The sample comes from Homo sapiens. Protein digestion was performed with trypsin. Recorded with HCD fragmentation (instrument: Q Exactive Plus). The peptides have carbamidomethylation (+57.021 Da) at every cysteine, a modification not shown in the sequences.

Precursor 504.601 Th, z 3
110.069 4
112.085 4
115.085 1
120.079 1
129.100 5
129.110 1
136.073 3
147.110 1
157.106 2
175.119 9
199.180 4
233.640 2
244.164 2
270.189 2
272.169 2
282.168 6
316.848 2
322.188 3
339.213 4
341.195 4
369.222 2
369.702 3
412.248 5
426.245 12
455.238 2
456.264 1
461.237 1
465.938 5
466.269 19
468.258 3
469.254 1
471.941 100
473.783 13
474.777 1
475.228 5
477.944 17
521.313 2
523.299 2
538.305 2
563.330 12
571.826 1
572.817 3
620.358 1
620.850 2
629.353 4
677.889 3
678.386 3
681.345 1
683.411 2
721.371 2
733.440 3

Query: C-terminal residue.
Arginine, i.e. R.

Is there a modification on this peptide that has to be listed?
Yes, the peptide is modified: phosphorylation on S3.

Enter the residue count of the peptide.
13 residues long.

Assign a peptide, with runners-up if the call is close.
RLS(ph)EGRGLPPPPR [0.99]

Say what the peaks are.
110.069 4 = ?
112.085 4 = R-NH3 immonium
115.085 1 = ?
120.079 1 = ?
129.100 5 = ?
129.110 1 = ?
136.073 3 = ?
147.110 1 = ?
157.106 2 = y(1)-H2O
175.119 9 = y(1)
199.180 4 = ?
233.640 2 = y(4) 2+
244.164 2 = ?
270.189 2 = b(2)
272.169 2 = y(2)
282.168 6 = y(5) 2+
316.848 2 = ?
322.188 3 = ?
339.213 4 = b(3)-H3PO4
341.195 4 = b(6)-H3PO4 2+
369.222 2 = y(3)
369.702 3 = b(7)-H3PO4 2+
412.248 5 = ?
426.245 12 = b(8)-H3PO4 2+
455.238 2 = ?
456.264 1 = ?
461.237 1 = ?
465.938 5 = ?
466.269 19 = y(4)
468.258 3 = b(4)-H3PO4
469.254 1 = ?
471.941 100 = parent-H3PO4 3+
473.783 13 = y(9) 2+
474.777 1 = b(9)-H3PO4 2+
475.228 5 = b(8) 2+
477.944 17 = ?
521.313 2 = ?
523.299 2 = b(10)-H3PO4 2+
538.305 2 = y(10) 2+
563.330 12 = y(5)
571.826 1 = b(11)-H3PO4 2+
572.817 3 = y(11)-H3PO4 2+
620.358 1 = b(12)-H3PO4 2+
620.850 2 = ?
629.353 4 = y(12)-H3PO4 2+
677.889 3 = ?
678.386 3 = ?
681.345 1 = ?
683.411 2 = ?
721.371 2 = ?
733.440 3 = y(7)

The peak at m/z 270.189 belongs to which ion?
m/z 270.189, ion b(2), the first 2 residues (RL), charge 1+.

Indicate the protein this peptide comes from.
Scaffold attachment factor B2 (SAFB2, Q14151), residues 830 to 842.

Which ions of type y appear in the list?
y1, y2, y3, y4, y5, y7, y9 and y10.

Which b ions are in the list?
b2 and b8.